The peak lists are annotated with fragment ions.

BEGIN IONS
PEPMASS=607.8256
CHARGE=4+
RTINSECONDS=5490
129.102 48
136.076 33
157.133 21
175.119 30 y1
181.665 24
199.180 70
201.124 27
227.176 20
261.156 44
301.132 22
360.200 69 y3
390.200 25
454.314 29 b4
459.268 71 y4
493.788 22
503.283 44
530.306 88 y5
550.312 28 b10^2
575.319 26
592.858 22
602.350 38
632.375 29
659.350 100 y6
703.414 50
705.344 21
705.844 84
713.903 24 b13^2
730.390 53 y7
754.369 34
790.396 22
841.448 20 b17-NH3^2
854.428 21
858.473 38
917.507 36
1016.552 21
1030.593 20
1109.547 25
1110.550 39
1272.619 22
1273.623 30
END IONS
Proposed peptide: RVVVSKDDTVIVDGGGTAEAVANR
Est. probability: 90%
Other possibilities: none
Modifications: none; Elemental formula: C101H174N32O37; Precursor error: +0.6 ppm; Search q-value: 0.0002; Precursor neutral mass: 2427.273 Da
Further peaks fit a co-eluting peptide: ILSPHYSEYQVLEGGK/3 at m/z 607.31, with 227.176 is b2 | 261.156 is y3 | 390.200 is y4 | 503.283 is y5 | 602.350 is y6 | 1109.547 is y10 | 1272.619 is y11

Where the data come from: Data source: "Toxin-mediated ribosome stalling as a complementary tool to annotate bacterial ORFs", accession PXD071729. Derived from Mycobacterium tuberculosis H37Rv. The peptides result from digestion with trypsin. The instrument used was Orbitrap Eclipse.